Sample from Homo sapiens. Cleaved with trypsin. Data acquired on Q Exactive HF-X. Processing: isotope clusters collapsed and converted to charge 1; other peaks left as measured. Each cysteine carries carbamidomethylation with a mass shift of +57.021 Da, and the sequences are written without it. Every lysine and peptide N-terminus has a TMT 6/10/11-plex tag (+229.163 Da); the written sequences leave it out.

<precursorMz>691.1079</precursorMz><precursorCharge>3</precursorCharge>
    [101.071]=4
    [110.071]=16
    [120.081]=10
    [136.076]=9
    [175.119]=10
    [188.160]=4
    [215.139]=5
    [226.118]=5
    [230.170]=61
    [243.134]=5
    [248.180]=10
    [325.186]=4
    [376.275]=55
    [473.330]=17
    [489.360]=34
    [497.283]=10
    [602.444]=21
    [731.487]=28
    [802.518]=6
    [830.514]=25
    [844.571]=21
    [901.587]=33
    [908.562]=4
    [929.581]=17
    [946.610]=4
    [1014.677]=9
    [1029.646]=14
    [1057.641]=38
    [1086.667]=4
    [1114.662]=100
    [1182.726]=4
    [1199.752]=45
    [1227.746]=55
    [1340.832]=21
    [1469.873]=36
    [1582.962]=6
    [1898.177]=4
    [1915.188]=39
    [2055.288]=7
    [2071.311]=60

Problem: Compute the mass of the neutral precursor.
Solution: That works out to 2070.302 Da: (m/z − 1.00728) × 3.

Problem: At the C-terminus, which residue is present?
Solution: Lysine (K).

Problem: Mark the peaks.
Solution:
m/z 101.071: imm. Q
m/z 215.139: int IE-CO
m/z 230.170: cleaved tag
m/z 243.134: int IE
m/z 376.275: y(1)
m/z 489.360: y(2)
m/z 602.444: y(3)
m/z 731.487: y(4)
m/z 802.518: a(3)
m/z 830.514: b(3)
m/z 844.571: y(5)
m/z 901.587: a(4)
m/z 929.581: b(4)
m/z 1014.677: y(7)
m/z 1029.646: a(5)
m/z 1057.641: b(5)
m/z 1086.667: a(6)
m/z 1114.662: b(6)
m/z 1199.752: a(7)
m/z 1227.746: b(7)
m/z 1340.832: b(8)
m/z 1469.873: b(9)
m/z 1582.962: b(10)
m/z 2071.311: parent

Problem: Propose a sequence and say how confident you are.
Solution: EKNVQGIIEILK
Probability: 0.99

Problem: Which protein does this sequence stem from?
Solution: Leucine-rich PPR motif-containing protein, mitochondrial (LRPPRC, P42704), residues 452 to 463.

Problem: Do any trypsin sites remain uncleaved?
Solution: Missed cleavages: 1; C-terminal to K2.

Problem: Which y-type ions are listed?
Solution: y1, y2, y3, y4, y5 and y7.

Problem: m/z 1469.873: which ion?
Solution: m/z 1469.873 is due to b(9), that is, the first 9 residues (EKNVQGIIE), charge 1+.